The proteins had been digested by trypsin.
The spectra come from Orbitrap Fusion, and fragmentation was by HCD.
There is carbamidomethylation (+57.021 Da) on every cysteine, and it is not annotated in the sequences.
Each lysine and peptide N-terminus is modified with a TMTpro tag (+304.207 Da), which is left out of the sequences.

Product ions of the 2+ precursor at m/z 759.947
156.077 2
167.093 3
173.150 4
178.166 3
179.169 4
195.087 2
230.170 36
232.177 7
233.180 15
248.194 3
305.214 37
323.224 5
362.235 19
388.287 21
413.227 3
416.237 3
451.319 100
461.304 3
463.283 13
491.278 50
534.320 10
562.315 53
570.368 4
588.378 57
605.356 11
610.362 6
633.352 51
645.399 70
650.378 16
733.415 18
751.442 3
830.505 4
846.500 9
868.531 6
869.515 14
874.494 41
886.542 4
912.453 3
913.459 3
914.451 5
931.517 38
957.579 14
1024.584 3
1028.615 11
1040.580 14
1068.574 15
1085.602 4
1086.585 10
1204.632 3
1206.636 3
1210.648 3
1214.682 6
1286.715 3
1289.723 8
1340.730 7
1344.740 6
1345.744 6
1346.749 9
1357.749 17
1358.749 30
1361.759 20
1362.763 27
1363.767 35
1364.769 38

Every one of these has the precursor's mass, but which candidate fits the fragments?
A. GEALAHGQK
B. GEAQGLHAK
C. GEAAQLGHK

Candidate C: GEAAQLGHK. b and y ions matched: 7 for A, 7 for B and 13 for C.

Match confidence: very high, 99%
Fragment matches: 167.093 is internal GH-CO | 195.087 is internal GH | 305.214 is cleaved tag | 362.235 is b1 | 451.319 is y1 | 463.283 is a2 | 491.278 is b2 | 534.320 is a3 | 562.315 is b3 | 570.368 is y2-H2O | 588.378 is y2 | 605.356 is a4 | 633.352 is b4 | 645.399 is y3 | 846.500 is a6 | 869.515 is y5-NH3 | 874.494 is b6 | 886.542 is y5 | 931.517 is b7 | 957.579 is y6 | 1028.615 is y7 | 1040.580 is a8 | 1068.574 is b8